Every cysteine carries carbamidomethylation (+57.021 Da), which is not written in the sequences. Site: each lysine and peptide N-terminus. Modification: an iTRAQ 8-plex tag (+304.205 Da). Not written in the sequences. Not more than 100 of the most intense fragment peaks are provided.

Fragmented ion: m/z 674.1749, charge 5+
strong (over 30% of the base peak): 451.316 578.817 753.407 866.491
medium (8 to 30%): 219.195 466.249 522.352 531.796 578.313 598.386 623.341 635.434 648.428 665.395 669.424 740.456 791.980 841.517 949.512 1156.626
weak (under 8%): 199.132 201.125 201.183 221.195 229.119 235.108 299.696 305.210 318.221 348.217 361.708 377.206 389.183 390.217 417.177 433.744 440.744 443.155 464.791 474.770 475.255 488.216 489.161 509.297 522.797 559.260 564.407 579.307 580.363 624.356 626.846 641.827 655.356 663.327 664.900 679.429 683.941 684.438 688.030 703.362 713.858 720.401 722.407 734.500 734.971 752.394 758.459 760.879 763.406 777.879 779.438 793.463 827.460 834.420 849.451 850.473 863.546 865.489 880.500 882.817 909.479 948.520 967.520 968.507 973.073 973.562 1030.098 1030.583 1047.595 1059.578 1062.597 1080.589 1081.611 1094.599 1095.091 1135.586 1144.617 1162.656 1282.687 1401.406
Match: GFNVGTSLVEDDFVDTAKEVLAK (confident)
Modifications: only the fixed ones
Formula: C130[13C]21H244N35[15N]3O47
Monoisotopic mass: 3365.8487 Da
Precursor error: -3.1 ppm
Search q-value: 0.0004
Protein: Phosphoglycerate kinase (PGK1, Q9M7P7)
Protein's organism: Phaeodactylum tricornutum
Precursor neutral mass: 3365.838 Da
Residues whose order the peaks leave open: G1-F2, T6-S7, E10-F13, D15-T16
Assignments: 451.316 y1 | 522.352 y2 | 791.980 y9(2+) | 635.434 y3 | 623.341 b3 | 841.517 y10(2+) | 648.428 y6(2+) | 949.512 b7-H2O | 722.407 b4 | 1095.091 y14(2+) M+1 | 1080.589 b8 | 967.520 b7 | 305.210 whole tag | 509.297 b2 | 779.438 b5 | 684.438 y7(2+) M+1 | 1094.599 y14(2+) | 863.546 y5 | 683.941 y7(2+) | 734.500 y4 | 1062.597 b8-H2O | 1162.656 b9-NH3 | 318.221 y3(2+)

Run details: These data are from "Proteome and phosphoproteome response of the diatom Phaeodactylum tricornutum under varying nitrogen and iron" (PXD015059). The sample derives from Phaeodactylum tricornutum. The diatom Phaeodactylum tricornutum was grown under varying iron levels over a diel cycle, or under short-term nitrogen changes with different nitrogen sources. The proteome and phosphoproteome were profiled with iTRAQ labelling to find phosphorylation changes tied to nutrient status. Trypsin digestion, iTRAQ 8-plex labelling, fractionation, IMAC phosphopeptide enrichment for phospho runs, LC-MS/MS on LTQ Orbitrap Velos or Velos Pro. The sample: material: cells. Enzyme: trypsin. Run on LTQ Orbitrap Velos.